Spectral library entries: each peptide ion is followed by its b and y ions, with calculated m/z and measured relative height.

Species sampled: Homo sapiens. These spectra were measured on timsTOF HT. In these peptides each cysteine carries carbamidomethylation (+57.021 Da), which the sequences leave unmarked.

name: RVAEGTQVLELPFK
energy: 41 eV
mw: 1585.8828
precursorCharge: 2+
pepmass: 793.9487
| mass | RA | Ion |
| :--- | :--- | :--- |
| 391.234 | 82 | y3+ |
| 456.257 | 77 | b4+ |
| 504.318 | 100 | y4+ |
| 845.513 | 61 | y7+ |
| 954.537 | 61 | b9+ |
| 1083.579 | 72 | b10+ |

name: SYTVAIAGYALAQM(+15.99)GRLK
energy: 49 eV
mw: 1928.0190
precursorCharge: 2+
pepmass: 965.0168
| mass | RA | Ion |
| :--- | :--- | :--- |
| 352.150 | 100 | b3+ |
| 451.219 | 78 | b4+ |
| 522.256 | 39 | b5+ |
| 620.355 | 39 | y5+ |
| 635.340 | 40 | b6+ |
| 706.377 | 39 | b7+ |
| 748.413 | 87 | y6+ |
| 763.398 | 38 | b8+ |
| 819.451 | 71 | y7+ |
| 932.535 | 32 | y8+ |
| 997.499 | 40 | b10+ |
| 1003.572 | 40 | y9+ |
| 1166.635 | 94 | y10+ |
| 1223.656 | 98 | y11+ |
| 1294.694 | 26 | y12+ |

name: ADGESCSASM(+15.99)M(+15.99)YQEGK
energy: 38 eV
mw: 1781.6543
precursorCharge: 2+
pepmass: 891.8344
| mass | RA | Ion |
| :--- | :--- | :--- |
| 373.135 | 36 | b4+ |
| 460.167 | 62 | b5+ |
| 461.235 | 45 | y4+ |
| 620.198 | 79 | b6+ |
| 624.299 | 56 | y5+ |
| 707.230 | 43 | b7+ |
| 771.334 | 85 | y6+ |
| 778.267 | 86 | b8+ |
| 918.370 | 60 | y7+ |
| 1005.402 | 90 | y8+ |
| 1076.439 | 54 | y9+ |
| 1159.370 | 27 | b11+ |
| 1163.471 | 100 | y10+ |
| 1323.501 | 26 | y11+ |
| 1450.492 | 44 | b13+ |

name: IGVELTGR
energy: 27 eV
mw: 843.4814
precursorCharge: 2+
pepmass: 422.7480
| mass | RA | Ion |
| :--- | :--- | :--- |
| 270.181 | 3 | b3+ |
| 333.188 | 7 | y3+ |
| 399.224 | 4 | b4+ |
| 446.272 | 36 | y4+ |
| 512.308 | 4 | b5+ |
| 575.315 | 68 | y5+ |
| 670.377 | 3 | b7+ |
| 674.383 | 18 | y6+ |
| 731.405 | 100 | y7+ |

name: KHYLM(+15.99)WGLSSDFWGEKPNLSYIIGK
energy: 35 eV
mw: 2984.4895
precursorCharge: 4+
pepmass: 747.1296
| mass | RA | Ion |
| :--- | :--- | :--- |
| 266.161 | 35 | b2+ |
| 317.218 | 70 | y3+ |
| 429.224 | 40 | b3+ |
| 430.302 | 53 | y4+ |
| 438.215 | 27 | b6++ |
| 466.726 | 77 | b7++ |
| 502.792 | 43 | y9++ |
| 523.268 | 100 | b8++ |
| 542.309 | 38 | b4+ |
| 566.784 | 46 | b9++ |
| 593.366 | 37 | y5+ |
| 631.361 | 54 | y11++ |
| 659.872 | 97 | y12++ |
| 667.814 | 59 | b11++ |
| 680.398 | 58 | y6+ |
| 689.344 | 48 | b5+ |
| 752.912 | 72 | y13++ |
| 793.482 | 28 | y7+ |
| 826.446 | 64 | y14++ |
| 862.898 | 61 | b14++ |
| 875.423 | 38 | b6+ |
| 883.959 | 66 | y15++ |
| 927.419 | 22 | b15++ |
| 927.475 | 39 | y16++ |
| 932.445 | 32 | b7+ |
| 970.991 | 64 | y17++ |
| 1004.578 | 26 | y9+ |
| 1027.533 | 52 | y18++ |
| 1045.529 | 26 | b8+ |
| 1056.044 | 56 | y19++ |
| 1149.084 | 26 | y20++ |
| 1318.737 | 22 | y12+ |

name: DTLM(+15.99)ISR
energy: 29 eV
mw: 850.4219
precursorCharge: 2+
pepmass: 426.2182
| mass | RA | Ion |
| :--- | :--- | :--- |
| 217.082 | 5 | b2+ |
| 262.151 | 29 | y2+ |
| 330.166 | 7 | b3+ |
| 375.235 | 74 | y3+ |
| 477.201 | 5 | b4+ |
| 522.270 | 100 | y4+ |
| 590.285 | 1 | b5+ |
| 635.354 | 65 | y5+ |
| 677.317 | 2 | b6+ |
| 736.402 | 4 | y6+ |